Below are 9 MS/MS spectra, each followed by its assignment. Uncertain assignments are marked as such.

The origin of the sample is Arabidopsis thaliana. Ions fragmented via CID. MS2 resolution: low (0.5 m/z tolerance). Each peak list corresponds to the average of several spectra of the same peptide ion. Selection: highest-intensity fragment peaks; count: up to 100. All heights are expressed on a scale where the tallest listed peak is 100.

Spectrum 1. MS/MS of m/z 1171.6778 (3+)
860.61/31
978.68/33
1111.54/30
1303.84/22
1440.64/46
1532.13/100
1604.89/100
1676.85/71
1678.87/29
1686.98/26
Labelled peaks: 860.61 (b6), 978.68 (y6), 1111.54 (b16++), 1303.84 (b11), 1532.13 (b24++), 1676.85 (b14)
Likeliest peptide: [iTRAQ8plex]-AQGLSVGSSLVEEDK[iTRAQ8plex]LELATELLAK[iTRAQ8plex] (probable, 90%)
Elemental formula: C134[13C]21H266N37[15N]3O50 | Calculated monoisotopic mass: 3512.0117 Da | Protein match: Phosphoglycerate kinase 1, chloroplastic (PGK1, Q9LD57)

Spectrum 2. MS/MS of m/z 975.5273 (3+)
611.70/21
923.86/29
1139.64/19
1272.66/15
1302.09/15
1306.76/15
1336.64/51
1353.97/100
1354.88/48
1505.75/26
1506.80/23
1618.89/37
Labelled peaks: 611.70 (b9++), 1306.76 (y9), 1505.75 (b12), 1506.80 (b12 M+1), 1618.89 (b13)
Likeliest peptide: [iTRAQ8plex]-SSEEDVEAAIVALNNSLLEGQK[iTRAQ8plex] (possible, 60%); alternatively anything else (possible, 40%)

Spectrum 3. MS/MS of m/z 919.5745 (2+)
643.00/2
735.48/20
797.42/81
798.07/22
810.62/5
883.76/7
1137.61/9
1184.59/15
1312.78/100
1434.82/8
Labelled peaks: 883.76 (b7-NH3), 1137.61 (y13), 1184.59 (b11), 1312.78 (b12), 1434.82 (y16)
Likeliest peptide: [iTRAQ8plex]-VAILGAAGGIGQPLALL (probable, 90%)
Elemental formula: C78[13C]7H148N21[15N]O22 | Calculated monoisotopic mass: 1837.1344 Da | Protein match: Malate dehydrogenase 1, mitochondrial (At1g53240, Q9ZP06)

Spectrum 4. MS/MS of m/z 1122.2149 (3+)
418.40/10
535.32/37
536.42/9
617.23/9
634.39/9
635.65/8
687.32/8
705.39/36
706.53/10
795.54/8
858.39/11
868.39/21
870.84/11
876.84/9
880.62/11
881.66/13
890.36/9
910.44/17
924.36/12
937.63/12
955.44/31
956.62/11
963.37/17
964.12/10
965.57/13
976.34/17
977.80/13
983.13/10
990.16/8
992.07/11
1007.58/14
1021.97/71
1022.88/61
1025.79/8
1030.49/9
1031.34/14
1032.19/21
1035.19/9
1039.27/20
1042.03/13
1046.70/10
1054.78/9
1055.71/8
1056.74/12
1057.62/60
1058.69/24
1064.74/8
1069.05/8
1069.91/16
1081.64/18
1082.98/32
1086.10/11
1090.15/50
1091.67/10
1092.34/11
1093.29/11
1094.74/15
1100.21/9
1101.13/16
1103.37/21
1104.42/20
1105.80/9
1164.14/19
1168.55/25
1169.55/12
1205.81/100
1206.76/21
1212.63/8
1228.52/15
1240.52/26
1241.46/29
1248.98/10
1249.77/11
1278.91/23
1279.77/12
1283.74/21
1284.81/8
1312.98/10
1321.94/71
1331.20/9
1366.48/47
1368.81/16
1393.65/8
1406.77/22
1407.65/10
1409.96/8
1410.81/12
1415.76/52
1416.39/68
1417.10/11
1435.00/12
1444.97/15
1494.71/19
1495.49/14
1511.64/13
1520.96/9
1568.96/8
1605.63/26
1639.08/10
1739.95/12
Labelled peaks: 418.40 (b1), 535.32 (y5), 536.42 (y5 M+1), 634.39 (y6), 705.39 (y7), 706.53 (y7 M+1), 868.39 (y8), 955.44 (y9), 956.62 (y9 M+1), 992.07 (b17++), 1007.58 (b7), 1082.98 (b19-H2O++), 1094.74 (b8), 1205.81 (b21++), 1278.91 (b10), 1279.77 (b10 M+1), 1283.74 (y12), 1284.81 (y12 M+1), 1321.94 (b23-H2O++), 1366.48 (b24++), 1415.76 (b25++), 1494.71 (b27++), 1568.96 (y15), 1739.95 (b14)
Likeliest peptide: [iTRAQ8plex]-ISSVNAMSALC[Carbamidomethyl]EATGADVTQVSYAVGTDSR (confident, 99%)
Elemental formula: C132[13C]7H230N39[15N]O52S2 | Calculated monoisotopic mass: 3363.6229 Da | Protein match: UDP-glucose 6-dehydrogenase 2 (UGD2, Q9LIA8)

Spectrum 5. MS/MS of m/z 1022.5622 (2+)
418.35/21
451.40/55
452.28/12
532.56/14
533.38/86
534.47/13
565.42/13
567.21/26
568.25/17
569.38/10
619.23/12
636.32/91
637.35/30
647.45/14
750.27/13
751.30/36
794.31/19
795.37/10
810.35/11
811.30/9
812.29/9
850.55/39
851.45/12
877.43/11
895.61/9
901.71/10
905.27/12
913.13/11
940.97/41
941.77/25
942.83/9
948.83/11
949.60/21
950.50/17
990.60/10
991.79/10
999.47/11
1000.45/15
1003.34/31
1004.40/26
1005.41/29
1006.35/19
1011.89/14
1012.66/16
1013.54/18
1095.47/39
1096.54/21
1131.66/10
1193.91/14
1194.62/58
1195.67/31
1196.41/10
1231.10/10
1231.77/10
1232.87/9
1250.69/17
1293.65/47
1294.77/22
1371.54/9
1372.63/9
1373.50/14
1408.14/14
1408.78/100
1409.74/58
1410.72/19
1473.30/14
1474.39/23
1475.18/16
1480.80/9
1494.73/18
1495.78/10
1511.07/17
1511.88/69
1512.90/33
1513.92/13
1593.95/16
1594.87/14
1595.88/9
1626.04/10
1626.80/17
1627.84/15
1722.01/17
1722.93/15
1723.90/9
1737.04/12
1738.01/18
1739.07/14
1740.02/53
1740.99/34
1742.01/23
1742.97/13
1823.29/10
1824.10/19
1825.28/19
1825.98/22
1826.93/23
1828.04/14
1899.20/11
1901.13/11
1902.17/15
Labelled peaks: 418.35 (b1), 451.40 (y1), 452.28 (y1 M+1), 533.38 (b2), 534.47 (b2 M+1), 565.42 (y2), 636.32 (y3), 637.35 (y3 M+1), 647.45 (b3), 751.30 (y4), 794.31 (b4), 795.37 (b4 M+1), 850.55 (y5), 851.45 (y5 M+1), 877.43 (b5-H2O), 895.61 (b5), 949.60 (y6), 1013.54 (p-H2O++), 1095.47 (b7), 1096.54 (b7 M+1), 1131.66 (y8-H2O), 1194.62 (b8), 1195.67 (b8 M+1), 1250.69 (y9), 1293.65 (b9), 1294.77 (b9 M+1), 1408.78 (b10), 1409.74 (b10 M+1), 1511.88 (y11), 1512.90 (y11 M+1), 1593.95 (b12), 1594.87 (b12 M+1), 1626.80 (y12), 1627.84 (y12 M+1)
Likeliest peptide: [iTRAQ8plex]-IDNFTEAVVDANK[iTRAQ8plex] (confident, 99%)
Elemental formula: C76[13C]14H146N22[15N]2O29 | Calculated monoisotopic mass: 2043.1098 Da | Protein match: Protein SGT1 homolog B (SGT1B, Q9SUT5)

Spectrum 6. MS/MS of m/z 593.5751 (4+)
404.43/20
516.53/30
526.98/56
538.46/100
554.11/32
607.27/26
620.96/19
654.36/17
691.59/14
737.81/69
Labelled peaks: 538.46 (y2)
Likeliest peptide: [iTRAQ8plex]-SLTVPELTQQMWDSK[iTRAQ8plex] (possible, 60%); alternatively anything else (possible, 40%)

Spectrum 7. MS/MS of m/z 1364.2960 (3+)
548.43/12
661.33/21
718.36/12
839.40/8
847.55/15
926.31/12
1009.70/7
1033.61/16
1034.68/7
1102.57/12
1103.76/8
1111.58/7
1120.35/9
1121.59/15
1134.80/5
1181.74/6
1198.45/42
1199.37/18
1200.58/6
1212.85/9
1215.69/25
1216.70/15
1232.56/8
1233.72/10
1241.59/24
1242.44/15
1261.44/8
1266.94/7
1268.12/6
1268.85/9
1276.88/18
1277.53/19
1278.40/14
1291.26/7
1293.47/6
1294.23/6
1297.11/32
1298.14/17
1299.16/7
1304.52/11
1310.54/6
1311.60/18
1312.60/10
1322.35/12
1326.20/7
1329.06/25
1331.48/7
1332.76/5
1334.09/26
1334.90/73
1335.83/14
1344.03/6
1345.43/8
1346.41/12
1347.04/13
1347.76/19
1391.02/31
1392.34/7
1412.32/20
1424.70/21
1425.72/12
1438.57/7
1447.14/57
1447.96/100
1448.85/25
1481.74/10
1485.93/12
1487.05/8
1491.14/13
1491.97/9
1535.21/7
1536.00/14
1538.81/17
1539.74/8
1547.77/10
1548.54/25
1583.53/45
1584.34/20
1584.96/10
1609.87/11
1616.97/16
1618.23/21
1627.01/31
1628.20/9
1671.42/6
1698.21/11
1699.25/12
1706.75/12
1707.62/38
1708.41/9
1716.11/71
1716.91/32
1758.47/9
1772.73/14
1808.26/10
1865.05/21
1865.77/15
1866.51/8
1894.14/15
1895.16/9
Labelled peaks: 548.43 (b3), 661.33 (b4), 839.40 (y7), 926.31 (y8), 1009.70 (y19++), 1111.58 (y10), 1121.59 (b8), 1134.80 (b18++), 1198.45 (y11), 1199.37 (y11 M+1), 1212.85 (y22++), 1232.56 (b20-H2O++), 1241.59 (b20++), 1276.88 (y23++ or b21++), 1293.47 (y12-H2O), 1311.60 (y12), 1312.60 (y12 M+1), 1334.09 (y24++ or b22++), 1391.02 (b23++), 1412.32 (y26++), 1424.70 (y13 or b11), 1447.14 (b24++), 1481.74 (b25-H2O++), 1485.93 (y27++), 1491.14 (b25++), 1535.21 (y28++), 1538.81 (b12 or y14), 1547.77 (b26++), 1583.53 (b27++), 1609.87 (y15), 1616.97 (y29++), 1627.01 (b28++), 1706.75 (b29++ or y31-H2O++), 1716.11 (y31++), 1772.73 (y32++), 1808.26 (b31++), 1865.05 (b32++), 1865.77 (y34++)
Likeliest peptide: [iTRAQ8plex]-GADIPTYVM[Oxidation]GVNEQDYGHDVANIISNASC[Carbamidomethyl]TTNC[Carbamidomethyl]LA (confident, 98%)
Elemental formula: C164[13C]7H268N47[15N]O62S3 | Calculated monoisotopic mass: 4089.8661 Da | Protein match: Glyceraldehyde-3-phosphate dehydrogenase GAPB, chloroplastic (GAPB, P25857)

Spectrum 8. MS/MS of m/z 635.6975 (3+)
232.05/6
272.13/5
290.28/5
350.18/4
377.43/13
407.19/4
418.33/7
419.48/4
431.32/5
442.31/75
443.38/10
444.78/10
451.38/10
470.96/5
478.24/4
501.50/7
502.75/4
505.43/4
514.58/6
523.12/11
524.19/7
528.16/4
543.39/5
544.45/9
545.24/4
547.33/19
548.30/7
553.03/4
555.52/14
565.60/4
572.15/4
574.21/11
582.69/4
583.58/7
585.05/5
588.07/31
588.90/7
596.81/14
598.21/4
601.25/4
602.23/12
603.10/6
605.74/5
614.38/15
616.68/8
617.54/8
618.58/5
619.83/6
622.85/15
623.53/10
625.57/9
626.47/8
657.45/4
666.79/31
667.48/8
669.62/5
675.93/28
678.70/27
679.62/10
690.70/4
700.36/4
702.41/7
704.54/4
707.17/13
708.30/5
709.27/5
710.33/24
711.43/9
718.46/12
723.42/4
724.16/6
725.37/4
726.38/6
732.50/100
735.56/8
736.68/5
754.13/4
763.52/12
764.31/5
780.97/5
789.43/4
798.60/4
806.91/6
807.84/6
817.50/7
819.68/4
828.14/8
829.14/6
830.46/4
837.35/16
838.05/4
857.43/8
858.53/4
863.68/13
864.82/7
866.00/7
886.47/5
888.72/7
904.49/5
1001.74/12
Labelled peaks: 442.31 (y4), 443.38 (y4 M+1), 555.52 (y5), 666.79 (b10-H2O++), 675.93 (b10++), 702.41 (y6), 704.54 (b4), 732.50 (b11++), 789.43 (y7), 817.50 (b5), 888.72 (b6), 904.49 (y8), 1001.74 (b7)
Likeliest peptide: [iTRAQ8plex]-QTGLIAIDSM[Oxidation]IPIGR (probable, 90%)
Elemental formula: C76[13C]7H145N22[15N]O25S | Calculated monoisotopic mass: 1904.0708 Da | Protein match: ATP synthase subunit alpha, chloroplastic (atpA, P56757)

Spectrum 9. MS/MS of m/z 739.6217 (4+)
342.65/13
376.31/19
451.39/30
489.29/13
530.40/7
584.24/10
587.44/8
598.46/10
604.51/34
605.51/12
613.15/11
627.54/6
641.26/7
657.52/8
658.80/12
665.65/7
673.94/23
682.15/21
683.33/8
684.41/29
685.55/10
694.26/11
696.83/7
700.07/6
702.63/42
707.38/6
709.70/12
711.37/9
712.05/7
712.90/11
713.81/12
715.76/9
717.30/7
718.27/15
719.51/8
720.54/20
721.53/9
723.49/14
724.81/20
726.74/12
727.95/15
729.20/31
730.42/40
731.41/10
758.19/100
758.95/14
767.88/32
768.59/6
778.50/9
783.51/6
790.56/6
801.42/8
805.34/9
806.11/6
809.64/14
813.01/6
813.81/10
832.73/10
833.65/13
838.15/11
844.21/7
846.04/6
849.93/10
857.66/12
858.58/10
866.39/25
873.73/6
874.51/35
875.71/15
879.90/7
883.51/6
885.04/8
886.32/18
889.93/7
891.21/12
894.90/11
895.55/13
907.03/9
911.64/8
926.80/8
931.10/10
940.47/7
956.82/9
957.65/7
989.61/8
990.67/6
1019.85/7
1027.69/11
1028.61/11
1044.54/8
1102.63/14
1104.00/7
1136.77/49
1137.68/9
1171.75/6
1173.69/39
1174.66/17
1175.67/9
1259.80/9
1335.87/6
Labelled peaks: 530.40 (y5), 587.44 (y6), 673.94 (y13++), 684.41 (y7), 685.55 (y7 M+1), 702.63 (y14++), 767.88 (b13-H2O++), 778.50 (b5), 805.34 (b14++), 809.64 (y16++), 838.15 (y17++), 866.39 (y18++), 894.90 (y19++), 1136.77 (b20++), 1173.69 (y24-H2O++)
Likeliest peptide: [iTRAQ8plex]-GDDSVLQ[Deamidated]FGGGTLGHPWGNAPGAVANR (confident, 99%)
Elemental formula: C122[13C]7H195N38[15N]O41 | Calculated monoisotopic mass: 2954.4578 Da | Protein match: Ribulose bisphosphate carboxylase large chain (rbcL, O03042)